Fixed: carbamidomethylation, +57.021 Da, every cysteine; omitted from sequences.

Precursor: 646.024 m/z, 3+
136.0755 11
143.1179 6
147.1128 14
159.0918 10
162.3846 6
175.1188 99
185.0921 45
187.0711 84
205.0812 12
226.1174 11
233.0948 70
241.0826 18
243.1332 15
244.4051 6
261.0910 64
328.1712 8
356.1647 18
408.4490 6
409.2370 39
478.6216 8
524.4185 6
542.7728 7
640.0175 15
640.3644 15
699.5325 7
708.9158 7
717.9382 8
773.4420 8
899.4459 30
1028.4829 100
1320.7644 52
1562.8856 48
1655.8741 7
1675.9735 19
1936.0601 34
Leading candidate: EMIELPLRHPELFRR
ID confidence: 0.90
Competing matches: n/a
Elemental formula: C87H142N26O22S
Calculated mass: 1935.0513 Da
Matched intensity: 53%
Backbone bonds with an ion: 5 of 14
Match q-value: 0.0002
Protein: Cell division cycle protein 48 (cdc48-3, A0A060HPG6)
Residues: 202-216
Taxon: Nitrososphaera viennensis
Order taken from the database: E1-M2, E4-L5, P6-H9, P10-R14
Matched peaks: 175.1188 y1 | 409.2370 y6++ | 1320.7644 y10 | 1562.8856 y12 | 1675.9735 y13 | 261.0910 b2 | 708.9158 y11-NH3++ | 773.4420 y12-NH3++ | 356.1647 b3-H2O | 233.0948 a2 | 640.0175 parent-H2O+++ | 1936.0601 parent | 243.1332 internal IE

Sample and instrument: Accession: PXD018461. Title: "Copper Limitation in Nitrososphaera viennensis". This one is from Nitrososphaera viennensis EN76. Protease used: trypsin. Instrument used: Q Exactive Plus. Fragment peaks have been charge-reduced to 1+ wherever their charge could be determined.